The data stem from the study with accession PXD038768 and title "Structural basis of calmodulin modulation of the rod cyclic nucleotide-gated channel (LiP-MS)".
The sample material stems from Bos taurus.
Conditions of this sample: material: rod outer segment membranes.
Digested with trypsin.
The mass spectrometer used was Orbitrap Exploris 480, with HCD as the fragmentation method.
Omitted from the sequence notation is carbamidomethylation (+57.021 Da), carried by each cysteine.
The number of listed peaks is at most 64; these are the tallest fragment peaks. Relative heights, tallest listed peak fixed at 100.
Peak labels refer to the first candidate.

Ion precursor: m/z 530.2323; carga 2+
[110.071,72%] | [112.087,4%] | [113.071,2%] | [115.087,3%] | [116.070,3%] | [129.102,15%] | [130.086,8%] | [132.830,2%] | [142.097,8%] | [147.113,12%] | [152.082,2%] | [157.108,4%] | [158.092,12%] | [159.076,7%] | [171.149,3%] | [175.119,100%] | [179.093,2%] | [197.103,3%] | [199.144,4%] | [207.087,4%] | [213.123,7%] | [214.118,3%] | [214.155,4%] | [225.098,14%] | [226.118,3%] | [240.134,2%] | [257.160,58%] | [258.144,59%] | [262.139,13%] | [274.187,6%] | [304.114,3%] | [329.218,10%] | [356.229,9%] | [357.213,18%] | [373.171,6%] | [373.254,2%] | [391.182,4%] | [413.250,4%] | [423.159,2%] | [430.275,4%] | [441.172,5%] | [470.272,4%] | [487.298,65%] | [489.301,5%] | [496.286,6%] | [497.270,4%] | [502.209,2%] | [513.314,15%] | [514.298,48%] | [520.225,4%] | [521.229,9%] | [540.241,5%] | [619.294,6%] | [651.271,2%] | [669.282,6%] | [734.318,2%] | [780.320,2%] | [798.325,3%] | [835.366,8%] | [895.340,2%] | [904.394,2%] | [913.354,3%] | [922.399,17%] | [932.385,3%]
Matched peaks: 147.113: y_1 +K, 262.139: y_2 +D, 391.182: y_3 +E, 520.225: y_4 +E, 619.294: y_5 +V, 734.318: y_6 +D, 835.366: y_7 +T, 922.399: y_8 +S, 225.098: b_2 +HS, 441.172: b_4 +TD, 540.241: b_5 +V, 669.282: b_6 +E, 798.325: b_7 +E, 913.354: b_8 +D, 129.102: y_1-H2O, 130.086: y_1-NH3, 373.171: y_3-H2O, 502.209: y_4-H2O, 904.394: y_8-H2O, 207.087: b_2-H2O, 423.159: b_4-H2O, 651.271: b_6-H2O, 780.320: b_7-H2O, 895.340: b_8-H2O, 197.103: a_2, 521.229: precursor-H2O++, 304.114: internal STD, 110.071: imm H
Putative peptide: HSTDVEEDK
Est. probability: 0.99
Runners-up: none found
Modified residues: none
Elemental formula: C42H66N12O20
Matched intensity: 32%
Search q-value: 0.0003
Source protein: S-arrestin (SAG, P08168)
Taxon: Bos taurus
Peptide ends: one end was not made by the enzyme
Stretches of unproven order: none